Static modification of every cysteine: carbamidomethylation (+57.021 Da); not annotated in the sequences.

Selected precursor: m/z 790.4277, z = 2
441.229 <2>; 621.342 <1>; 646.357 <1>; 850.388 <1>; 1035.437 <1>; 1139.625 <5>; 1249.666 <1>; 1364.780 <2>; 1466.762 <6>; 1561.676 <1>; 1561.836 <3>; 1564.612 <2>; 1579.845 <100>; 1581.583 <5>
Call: LPETPGPELTLTPSK (weak, 60%); something unlisted (weak, 40%)
Neutral mass: 1578.841 Da
Interpreted peaks: 1466.762: y14, 1139.625: y11, 441.229: b4, 1249.666: b12

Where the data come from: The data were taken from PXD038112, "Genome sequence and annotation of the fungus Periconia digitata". Sample: Periconia digitata. Conditions of this sample: strain: Y3 (CNCM I-4278); material: mycelium. Protease used: trypsin. The spectra were recorded on timsTOF Pro.